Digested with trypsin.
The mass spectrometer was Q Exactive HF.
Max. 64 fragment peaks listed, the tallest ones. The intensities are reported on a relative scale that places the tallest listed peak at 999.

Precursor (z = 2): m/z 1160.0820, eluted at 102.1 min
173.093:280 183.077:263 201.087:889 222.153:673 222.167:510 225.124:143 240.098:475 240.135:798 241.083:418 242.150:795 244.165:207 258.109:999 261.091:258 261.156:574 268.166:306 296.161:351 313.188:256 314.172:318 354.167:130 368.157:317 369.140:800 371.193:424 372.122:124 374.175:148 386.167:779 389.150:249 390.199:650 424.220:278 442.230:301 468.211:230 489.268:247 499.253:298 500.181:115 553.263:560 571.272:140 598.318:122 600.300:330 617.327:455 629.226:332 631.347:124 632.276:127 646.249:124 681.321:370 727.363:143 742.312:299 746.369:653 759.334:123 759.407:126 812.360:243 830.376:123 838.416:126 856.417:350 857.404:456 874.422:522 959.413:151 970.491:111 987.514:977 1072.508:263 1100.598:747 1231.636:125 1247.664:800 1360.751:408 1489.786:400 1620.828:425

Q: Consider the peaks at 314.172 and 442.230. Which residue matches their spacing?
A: For a gap of 128.058, the match is glutamine (Q), with residue mass 128.059.

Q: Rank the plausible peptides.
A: EAIQEQMELFLLQEQVEKN (99%)

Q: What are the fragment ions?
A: 261.16 = y(2)+ +KN; 390.20 = y(3)+ +E; 489.27 = y(4)+ +V; 617.33 = y(5)+ +Q; 746.37 = y(6)+ +E; 874.42 = y(7)+ +Q; 987.51 = y(8)+ +L; 1100.60 = y(9)+ +L; 1247.66 = y(10)+ +F; 1360.75 = y(11)+ +L; 1489.79 = y(12)+ +E; 1620.83 = y(13)+ +M; 201.09 = b(2)+ +EA; 314.17 = b(3)+ +I; 442.23 = b(4)+ +Q; 571.27 = b(5)+ +E; 830.38 = b(7)+ +QM; 959.41 = b(8)+ +E; 1072.51 = b(9)+ +L; 600.30 = y(5)-NH3+; 856.42 = y(7)-H2O+; 857.40 = y(7)-NH3+; 970.49 = y(8)-NH3+; 183.08 = b(2)-H2O+; 296.16 = b(3)-H2O+; 424.22 = b(4)-H2O+; 553.26 = b(5)-H2O+; 681.32 = b(6)-H2O+; 812.36 = b(7)-H2O+; 173.09 = a(2)+; 240.10 = int QE-H2O; 242.15 = int IQ; 258.11 = int QE; 261.09 = int ME; 313.19 = int AIQ; 368.16 = int QEQ-H2O; 371.19 = int IQE; 374.18 = int MEL; 386.17 = int QEQ; 389.15 = int EQM; 499.25 = int IQEQ

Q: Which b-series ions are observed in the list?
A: b2, b3, b4, b5, b7, b8 and b9.